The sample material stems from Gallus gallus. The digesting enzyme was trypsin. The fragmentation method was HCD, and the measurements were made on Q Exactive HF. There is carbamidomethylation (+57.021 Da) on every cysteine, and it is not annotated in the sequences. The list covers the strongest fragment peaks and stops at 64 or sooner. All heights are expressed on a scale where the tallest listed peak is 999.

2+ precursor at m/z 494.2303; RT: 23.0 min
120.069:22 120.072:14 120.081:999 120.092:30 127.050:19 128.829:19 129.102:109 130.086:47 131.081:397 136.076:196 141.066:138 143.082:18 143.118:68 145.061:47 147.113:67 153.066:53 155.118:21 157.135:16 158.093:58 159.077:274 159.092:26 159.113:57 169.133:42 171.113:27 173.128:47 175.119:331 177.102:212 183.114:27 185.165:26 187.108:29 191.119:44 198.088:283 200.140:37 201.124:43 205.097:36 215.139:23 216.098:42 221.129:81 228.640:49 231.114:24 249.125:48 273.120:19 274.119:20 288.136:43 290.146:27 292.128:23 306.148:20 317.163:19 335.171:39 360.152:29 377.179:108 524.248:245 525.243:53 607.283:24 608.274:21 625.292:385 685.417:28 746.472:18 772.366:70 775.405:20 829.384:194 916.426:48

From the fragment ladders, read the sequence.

Precursor m/z 494.2303, charge 2+, neutral mass 986.446 Da.

y series, C-terminal residue first, counted from water plus a proton (19.018):
y1 175.119: +156.101 = R
y2 290.146: +115.027 = D
y3 377.179: +87.033 = S
y4 524.248: +147.069 = F
y5 625.292: +101.044 = T
y6 772.366: +147.074 = F
y7 829.384: +57.018 = G
y8 916.426: +87.042 = S
From the last y ion up to MH+: 71.03 = A

Start at 1.007 (a proton) and follow the b series from the N-terminus:
b2 159.077: +158.070 = a gap that may be A + S, or G + T (this step gives no order)
b3 216.098: +57.021 = G

The matched peptide reads ASGFTFSDR and has a calculated mass of 986.446 Da.

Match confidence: confident, 99%
Explained peaks:
mz,ion
175.12,y1 +R
290.15,y2 +D
377.18,y3 +S
524.25,y4 +F
625.29,y5 +T
772.37,y6 +F
829.38,y7 +G
916.43,y8 +S
159.08,b2 +AS
216.10,b3 +G
158.09,y1-NH3
273.12,y2-NH3
360.15,y3-NH3
607.28,y5-H2O
608.27,y5-NH3
141.07,b2-H2O
198.09,b3-H2O
131.08,a2
127.05,int(SG-H2O)
145.06,int(SG)
177.10,int(GF-CO)
205.10,int(GF)
221.13,int(FT-CO)
231.11,int(FT-H2O)
249.13,int(FT)
274.12,int(SGF-H2O)
288.14,int(GFT-H2O)
292.13,int(SGF)
306.15,int(GFT)
120.08,F immonium